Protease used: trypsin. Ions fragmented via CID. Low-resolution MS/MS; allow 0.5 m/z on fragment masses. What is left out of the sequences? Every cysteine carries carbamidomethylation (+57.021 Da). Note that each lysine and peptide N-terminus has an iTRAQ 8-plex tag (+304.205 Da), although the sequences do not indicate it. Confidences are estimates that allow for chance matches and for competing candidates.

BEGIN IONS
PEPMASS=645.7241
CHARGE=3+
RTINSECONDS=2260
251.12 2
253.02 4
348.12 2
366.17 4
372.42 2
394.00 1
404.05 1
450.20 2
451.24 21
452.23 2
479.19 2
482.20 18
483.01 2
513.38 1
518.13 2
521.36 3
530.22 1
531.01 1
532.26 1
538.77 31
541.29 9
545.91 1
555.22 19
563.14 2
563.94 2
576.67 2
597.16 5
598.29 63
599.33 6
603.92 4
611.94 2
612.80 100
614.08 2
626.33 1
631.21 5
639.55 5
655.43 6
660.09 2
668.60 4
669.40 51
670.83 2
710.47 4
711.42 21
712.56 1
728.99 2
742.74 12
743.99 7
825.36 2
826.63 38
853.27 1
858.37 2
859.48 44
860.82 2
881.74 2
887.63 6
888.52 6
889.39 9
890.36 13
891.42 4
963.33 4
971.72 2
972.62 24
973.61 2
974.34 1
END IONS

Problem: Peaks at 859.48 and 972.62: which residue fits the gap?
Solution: The gap comes to 113.14. The residue that fits is leucine or isoleucine (L/I), residue mass 113.08.

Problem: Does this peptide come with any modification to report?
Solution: No modification to report.

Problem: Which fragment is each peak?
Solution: 451.24 y_1 +K, 598.29 y_2 +F, 711.42 y_3 +I, 826.63 y_4 +D, 963.33 y_5 +H, 482.20 y_5++, 538.77 y_6++ +L, 631.21 b_3 +VNI, 859.48 b_5 +ID, 972.62 b_6 +L, 555.22 b_7++ +H, 612.80 b_8++ +D, 669.40 b_9++ +I, 742.74 b_10++ +F, 452.23 y_1 isotope, 599.33 y_2 isotope, 712.56 y_3 isotope, 973.61 b_6 isotope

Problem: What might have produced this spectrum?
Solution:
- VNIIDLHDIFK (prob. 0.99)

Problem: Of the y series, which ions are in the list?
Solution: y1, y2, y3, y4, y5 and y6.

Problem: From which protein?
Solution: Ubiquitin ligase-binding protein BUL2 (BUL2, Q03758), residues 788 to 798.

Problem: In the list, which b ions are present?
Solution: b3, b5, b6, b7, b8, b9 and b10.